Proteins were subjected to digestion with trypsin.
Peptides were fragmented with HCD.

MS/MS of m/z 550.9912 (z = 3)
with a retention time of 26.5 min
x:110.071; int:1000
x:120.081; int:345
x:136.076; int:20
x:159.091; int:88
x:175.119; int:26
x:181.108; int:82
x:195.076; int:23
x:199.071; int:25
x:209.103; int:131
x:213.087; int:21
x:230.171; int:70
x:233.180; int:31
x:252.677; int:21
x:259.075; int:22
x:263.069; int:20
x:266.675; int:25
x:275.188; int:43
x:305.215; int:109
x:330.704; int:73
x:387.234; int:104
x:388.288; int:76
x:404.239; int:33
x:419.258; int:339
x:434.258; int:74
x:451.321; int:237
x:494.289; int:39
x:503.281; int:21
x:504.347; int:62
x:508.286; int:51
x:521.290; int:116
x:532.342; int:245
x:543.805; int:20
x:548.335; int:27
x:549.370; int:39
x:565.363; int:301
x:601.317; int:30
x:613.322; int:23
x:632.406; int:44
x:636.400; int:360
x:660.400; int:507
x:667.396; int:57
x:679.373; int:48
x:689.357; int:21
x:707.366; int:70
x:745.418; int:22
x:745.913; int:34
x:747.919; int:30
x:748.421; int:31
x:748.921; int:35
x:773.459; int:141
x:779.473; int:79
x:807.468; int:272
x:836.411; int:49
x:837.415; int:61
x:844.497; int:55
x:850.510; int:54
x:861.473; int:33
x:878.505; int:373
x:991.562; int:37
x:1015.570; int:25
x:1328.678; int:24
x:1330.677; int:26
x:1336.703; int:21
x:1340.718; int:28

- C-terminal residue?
  Lysine (K).

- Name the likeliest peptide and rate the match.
  (tmtpro)-NIQFAHANK(tmtpro) (0.99)

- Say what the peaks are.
  immonium H 110.071; b3+ 660.400; b5+ 878.505; y3+ 636.400; immonium F 120.081; b1+ 419.258; y2+ 565.363; b4+ 807.468; b2+ 532.342; y1+ 451.321; y4+ 773.459; int. AH 209.103; cleaved tag 305.215; y4++ 387.234; int. AH-CO 181.108; a4+ 779.473; a2+ 504.347; y5+ 844.497; a5+ 850.510; b6++ 508.286; a3+ 632.406; y6+ 991.562; b5-NH3+ 861.473; y2-NH3+ 548.335; b6+ 1015.570; b7++ 543.805

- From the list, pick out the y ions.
  y1, y2, y3, y4, y5 and y6.

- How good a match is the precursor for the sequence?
  The error is +1.2 ppm relative to the theoretical m/z of 550.9906.

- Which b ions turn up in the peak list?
  b1, b2, b3, b4, b5, b6 and b7.